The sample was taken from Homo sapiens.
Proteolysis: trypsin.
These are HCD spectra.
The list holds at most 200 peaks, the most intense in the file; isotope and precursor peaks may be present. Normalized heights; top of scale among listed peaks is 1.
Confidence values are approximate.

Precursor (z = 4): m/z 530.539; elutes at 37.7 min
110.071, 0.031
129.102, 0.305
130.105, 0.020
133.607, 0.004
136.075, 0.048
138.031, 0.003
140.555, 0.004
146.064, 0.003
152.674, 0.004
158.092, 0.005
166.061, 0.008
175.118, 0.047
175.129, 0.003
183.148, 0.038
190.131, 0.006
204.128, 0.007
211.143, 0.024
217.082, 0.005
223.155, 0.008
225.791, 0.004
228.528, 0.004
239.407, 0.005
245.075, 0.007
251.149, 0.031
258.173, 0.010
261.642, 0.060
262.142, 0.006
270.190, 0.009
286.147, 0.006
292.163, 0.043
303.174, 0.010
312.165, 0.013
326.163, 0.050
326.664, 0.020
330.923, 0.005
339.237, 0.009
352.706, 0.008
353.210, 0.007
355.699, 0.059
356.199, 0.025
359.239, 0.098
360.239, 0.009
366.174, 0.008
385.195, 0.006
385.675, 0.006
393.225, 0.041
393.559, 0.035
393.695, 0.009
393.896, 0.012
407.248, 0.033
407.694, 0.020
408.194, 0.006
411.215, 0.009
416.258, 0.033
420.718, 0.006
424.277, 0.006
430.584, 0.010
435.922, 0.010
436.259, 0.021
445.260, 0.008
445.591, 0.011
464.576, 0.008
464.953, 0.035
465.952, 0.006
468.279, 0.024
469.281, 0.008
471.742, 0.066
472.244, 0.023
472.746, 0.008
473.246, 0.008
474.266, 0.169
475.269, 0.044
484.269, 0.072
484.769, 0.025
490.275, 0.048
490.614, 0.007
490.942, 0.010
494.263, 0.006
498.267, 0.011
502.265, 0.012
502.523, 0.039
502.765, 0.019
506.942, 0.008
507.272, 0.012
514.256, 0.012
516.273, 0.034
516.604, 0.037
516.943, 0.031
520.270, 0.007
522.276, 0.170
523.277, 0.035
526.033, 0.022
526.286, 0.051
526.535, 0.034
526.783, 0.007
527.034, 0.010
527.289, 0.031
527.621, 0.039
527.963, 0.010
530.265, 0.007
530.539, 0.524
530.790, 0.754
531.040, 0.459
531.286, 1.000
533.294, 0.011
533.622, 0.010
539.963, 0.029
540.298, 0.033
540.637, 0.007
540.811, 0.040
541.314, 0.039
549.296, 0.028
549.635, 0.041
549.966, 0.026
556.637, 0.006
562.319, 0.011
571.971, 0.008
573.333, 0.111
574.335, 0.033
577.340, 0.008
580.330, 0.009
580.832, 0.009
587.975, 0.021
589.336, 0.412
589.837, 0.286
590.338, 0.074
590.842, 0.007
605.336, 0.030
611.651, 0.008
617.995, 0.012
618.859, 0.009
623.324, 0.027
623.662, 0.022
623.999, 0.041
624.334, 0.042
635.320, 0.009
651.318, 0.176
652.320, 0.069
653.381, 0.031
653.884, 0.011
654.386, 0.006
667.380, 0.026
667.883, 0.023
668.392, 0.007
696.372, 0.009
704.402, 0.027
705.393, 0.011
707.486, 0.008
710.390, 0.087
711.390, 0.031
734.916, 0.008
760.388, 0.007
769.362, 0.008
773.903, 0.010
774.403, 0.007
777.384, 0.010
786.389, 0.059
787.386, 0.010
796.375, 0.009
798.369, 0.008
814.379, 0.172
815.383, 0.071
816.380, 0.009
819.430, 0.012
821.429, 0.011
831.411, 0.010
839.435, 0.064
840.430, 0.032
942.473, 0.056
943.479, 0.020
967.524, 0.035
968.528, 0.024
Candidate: RLHDEYKPLKEHVDALR
P(correct): 0.99
PTMs: none
Formula: C94H151N29O27
Calculated mass: 2118.1334 Da
Bond coverage: 14 of 16
Measured neutral mass: 2118.127 Da
Order taken from the database: R1-L2, A15-L16
Ion assignments: 110.071 [imm(H)], 136.075 [imm(Y)], 158.092 [y1-NH3+], 175.118 [y1+], 183.148 [int(PL-CO)], 204.128 [b3++], 211.143 [int(PL)], 217.082 [int(DE-CO)], 223.155 [int(LH-CO)], 245.075 [int(DE)], 251.149 [int(LH)], 261.642 [b4++], 262.142 [b4++ M+1], 270.190 [b2+], 292.163 [int(YK)], 326.163 [b5++], 326.664 [b5++ M+1], 339.237 [int(KPL)], 355.699 [y6++], 356.199 [y6++ M+1], 359.239 [y3+], 360.239 [y3+ M+1], 366.174 [int(LHD)], 393.225 [y10+++], 393.559 [y10+++ M+1], 393.896 [y10+++ M+2], 407.248 [b3+], 407.694 [b6++], 408.194 [b6++ M+1], 411.215 [y7-H2O++], 435.922 [y11+++], 468.279 [int(PLKE)], 469.281 [int(PLKE) M+1], 471.742 [b7++], 472.244 [b7++ M+1], 472.746 [b7++ M+2], 473.246 [b7++ M+3], 474.266 [y4+], 475.269 [y4+ M+1], 484.269 [y8++], 484.769 [y8++ M+1], 490.275 [y12+++], 516.273 [b12+++], 516.604 [b12+++ M+1], 516.943 [b12+++ M+2], 520.270 [b8++], 522.276 [b4+], 523.277 [b4+ M+1], 526.033 [p-H2O++++], 526.286 [p-NH3++++], 526.535 [p-NH3++++ M+1], 526.783 [p-NH3++++ M+2], 527.034 [p-NH3++++ M+3], 530.539 [p++++], 530.790 [p++++ M+1], 531.040 [p++++ M+2], 531.286 [p++++ M+3], 533.294 [y13+++], 540.811 [y9++], 541.314 [y9++ M+1], 549.296 [b13+++], 549.635 [b13+++ M+1], 549.966 [b13+++ M+2], 573.333 [y5+], 574.335 [y5+ M+1], 580.330 [y10-H2O++], 580.832 [y10-H2O++ M+1], 589.336 [y10++], 589.837 [y10++ M+1], 590.338 [y10++ M+2], 590.842 [y10++ M+3], 605.336 [int(PLKEH)], 623.324 [a5+], 651.318 [b5+], 652.320 [b5+ M+1], 653.381 [y11++], 653.884 [y11++ M+1], 654.386 [y11++ M+2], 696.372 [b11-H2O++], 704.402 [int(PLKEHV)], 710.390 [y6+], 711.390 [y6+ M+1], 734.916 [y12++], 773.903 [b12++], 774.403 [b12++ M+1], 786.389 [a6+], 787.386 [a6+ M+1], 796.375 [b6-H2O+], 814.379 [b6+], 815.383 [b6+ M+1], 816.380 [b6+ M+2], 821.429 [y7-H2O+], 839.435 [y7+], 942.473 [b7+], 943.479 [b7+ M+1], 967.524 [y8+], 968.528 [y8+ M+1]